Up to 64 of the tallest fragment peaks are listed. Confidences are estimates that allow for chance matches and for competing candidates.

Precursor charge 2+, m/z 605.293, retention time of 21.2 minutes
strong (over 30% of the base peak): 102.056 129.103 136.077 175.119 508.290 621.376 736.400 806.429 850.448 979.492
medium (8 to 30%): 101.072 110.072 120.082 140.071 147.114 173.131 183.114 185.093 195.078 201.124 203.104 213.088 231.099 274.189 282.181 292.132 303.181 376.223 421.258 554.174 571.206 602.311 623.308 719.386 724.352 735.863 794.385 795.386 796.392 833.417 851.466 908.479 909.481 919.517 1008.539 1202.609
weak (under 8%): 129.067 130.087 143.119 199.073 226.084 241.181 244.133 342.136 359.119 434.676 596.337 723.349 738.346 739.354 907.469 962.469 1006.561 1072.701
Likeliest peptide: ETENDLSFVR
Estimated confidence: very strong, 99%
Molecular formula: C51H80N14O20; Calculated monoisotopic mass: 1208.5673 Da; Intensity explained: 49%; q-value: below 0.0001; Protein: Sporulation stage V, protein R (DEACI_1902, A0A8S0W329); Species: Acididesulfobacillus acetoxydans
Identified fragments: {"175.12": "y1", "274.19": "y2", "421.26": "y3", "508.29": "y4", "621.38": "y5", "736.40": "y6", "850.45": "y7", "979.49": "y8", "231.10": "b2", "833.42": "y7-NH3", "962.47": "y8-NH3", "213.09": "b2-H2O", "342.14": "b3-H2O", "571.21": "b5-H2O", "102.06": "a1", "203.10": "a2", "173.13": "internal-LS-CO", "183.11": "internal-LS-H2O", "201.12": "internal-LS", "359.12": "internal-END", "120.08": "imm. F"}
Likely also present: GAYLSETLSAAK, charge 2, m/z 605.82; its peaks: b2 129.07, y1 147.11, b3 292.13, y4 376.22, y8 806.43, y9 919.52

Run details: The biological source of the sample is Acididesulfobacillus acetoxydans. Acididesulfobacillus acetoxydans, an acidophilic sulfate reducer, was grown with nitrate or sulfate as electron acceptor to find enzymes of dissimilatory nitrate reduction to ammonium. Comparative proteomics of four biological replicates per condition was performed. Conditions of this sample: strain: DSM 29876; material: cells; medium: anoxic basal medium with glycerol and yeast extract; time: mid-exponential phase; treatment: nitrate as electron acceptor (20 mM nitrate). Digestion of the proteins employed trypsin. Data were collected with HCD fragmentation on Orbitrap Exploris 480.